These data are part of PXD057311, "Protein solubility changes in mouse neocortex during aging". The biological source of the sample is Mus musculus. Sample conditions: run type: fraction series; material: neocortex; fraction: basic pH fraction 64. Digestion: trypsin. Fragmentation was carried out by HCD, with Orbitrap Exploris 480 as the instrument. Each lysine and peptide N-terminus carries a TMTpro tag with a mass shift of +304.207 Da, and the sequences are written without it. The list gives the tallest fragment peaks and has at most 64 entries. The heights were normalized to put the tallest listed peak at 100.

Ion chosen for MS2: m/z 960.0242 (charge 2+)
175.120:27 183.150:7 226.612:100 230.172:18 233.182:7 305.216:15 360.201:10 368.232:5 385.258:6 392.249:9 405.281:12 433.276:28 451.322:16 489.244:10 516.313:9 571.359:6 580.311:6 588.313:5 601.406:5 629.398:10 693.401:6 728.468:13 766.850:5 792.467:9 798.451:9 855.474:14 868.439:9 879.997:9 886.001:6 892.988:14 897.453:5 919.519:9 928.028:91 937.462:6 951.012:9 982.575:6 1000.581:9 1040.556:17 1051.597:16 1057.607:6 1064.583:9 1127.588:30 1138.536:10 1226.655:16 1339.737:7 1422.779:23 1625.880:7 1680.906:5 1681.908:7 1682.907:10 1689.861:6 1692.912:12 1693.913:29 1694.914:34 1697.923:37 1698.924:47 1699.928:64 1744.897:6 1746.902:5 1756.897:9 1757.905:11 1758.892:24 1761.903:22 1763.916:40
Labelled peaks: {"928.028": "precursor-64^2", "1127.588": "y11", "433.276": "b1", "175.120": "y1", "1422.779": "y14-64", "1040.556": "y10", "1226.655": "y12", "305.216": "whole tag", "855.474": "y8", "728.468": "b4-64", "405.281": "a1", "360.201": "y3", "629.398": "b3-64", "489.244": "y4", "792.467": "b4", "516.313": "b2-64", "798.451": "y7", "1064.583": "b7", "1000.581": "b7-64", "1339.737": "y13", "580.311": "b2", "693.401": "b3", "1057.607": "b8-64", "588.313": "y5"}
Peptide call: QM[+15.9949]LVSGQGPLVENAR
Confidence: 99%
Could also be: nothing close
Mods: oxidation on M2 | Calculated monoisotopic mass: 1918.0267 Da | Precursor error: +3.7 ppm | Share of listed intensity explained: 37% | Bond coverage: 11 of 14 | Protein match: Haloacid dehalogenase-like hydrolase domain-containing 5 (Hdhd5, Q91WM2) | Protein positions: 133-147 | Taxon: Mus musculus | Neutral mass: 1918.034 Da